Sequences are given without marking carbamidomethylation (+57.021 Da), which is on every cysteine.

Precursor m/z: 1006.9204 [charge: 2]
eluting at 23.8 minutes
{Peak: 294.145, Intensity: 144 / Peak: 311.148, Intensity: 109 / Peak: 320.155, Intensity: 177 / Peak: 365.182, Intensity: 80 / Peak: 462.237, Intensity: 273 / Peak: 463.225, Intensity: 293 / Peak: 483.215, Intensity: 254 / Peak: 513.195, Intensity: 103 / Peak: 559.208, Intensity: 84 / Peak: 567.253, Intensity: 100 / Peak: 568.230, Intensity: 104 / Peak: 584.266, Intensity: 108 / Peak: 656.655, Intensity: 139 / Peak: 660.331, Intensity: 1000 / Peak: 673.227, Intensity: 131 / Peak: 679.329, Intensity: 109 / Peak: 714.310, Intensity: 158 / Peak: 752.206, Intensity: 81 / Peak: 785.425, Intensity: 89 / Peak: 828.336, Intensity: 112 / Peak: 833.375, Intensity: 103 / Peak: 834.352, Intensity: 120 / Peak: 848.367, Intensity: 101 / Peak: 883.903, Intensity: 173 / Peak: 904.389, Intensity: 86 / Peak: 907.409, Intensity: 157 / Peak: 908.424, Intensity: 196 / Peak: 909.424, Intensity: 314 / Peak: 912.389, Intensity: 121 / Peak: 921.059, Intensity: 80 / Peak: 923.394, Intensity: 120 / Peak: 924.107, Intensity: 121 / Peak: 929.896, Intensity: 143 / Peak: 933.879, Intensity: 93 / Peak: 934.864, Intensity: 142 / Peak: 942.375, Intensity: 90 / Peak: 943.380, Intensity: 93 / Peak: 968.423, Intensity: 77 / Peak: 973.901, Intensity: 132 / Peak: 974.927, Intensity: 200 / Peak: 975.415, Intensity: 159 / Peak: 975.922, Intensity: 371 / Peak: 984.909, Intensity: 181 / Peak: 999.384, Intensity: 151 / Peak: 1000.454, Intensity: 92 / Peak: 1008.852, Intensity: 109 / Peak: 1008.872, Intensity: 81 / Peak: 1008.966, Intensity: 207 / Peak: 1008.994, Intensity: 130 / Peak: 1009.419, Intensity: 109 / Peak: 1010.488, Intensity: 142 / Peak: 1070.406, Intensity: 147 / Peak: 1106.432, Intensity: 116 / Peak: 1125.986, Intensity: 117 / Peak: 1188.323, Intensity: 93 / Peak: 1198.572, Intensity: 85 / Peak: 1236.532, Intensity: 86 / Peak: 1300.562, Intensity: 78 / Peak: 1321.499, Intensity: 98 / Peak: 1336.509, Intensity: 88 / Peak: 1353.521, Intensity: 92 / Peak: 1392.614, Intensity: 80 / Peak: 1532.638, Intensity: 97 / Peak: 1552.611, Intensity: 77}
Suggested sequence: VGYYETDNYTM[Oxidation]PTPAM[Oxidation]K, confident, 99%
Modifications: oxidation on M11 and oxidation on M16; Elemental formula: C88H129N19O31S2; Mass error: -13.9 ppm; Bond coverage: 10 of 16; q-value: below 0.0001; Neutral mass: 2011.826 Da; Order taken from the database: V1-Y3, E5-T6, T10-M11, P12-T13, M16-K17
Assignments: 660.331 is y6, 462.237 is y4, 483.215 is b4, 974.927 is p-CH4SO^2, 908.424 is y8, 320.155 is b3, 294.145 is y2, 828.336 is b7, 584.266 is y10-H2O^2, 513.195 is internal GYYE, 943.380 is b8+i, 1353.521 is b11, 942.375 is b8, 1336.509 is b11-NH3, 365.182 is y3, 1300.562 is y11

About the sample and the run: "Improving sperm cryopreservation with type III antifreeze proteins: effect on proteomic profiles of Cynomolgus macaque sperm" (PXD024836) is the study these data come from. Recorded for this sample: organism: Macaca fascicularis; material: sperm. enzyme=trypsin. The experiment used timsTOF Pro as its mass spectrometer.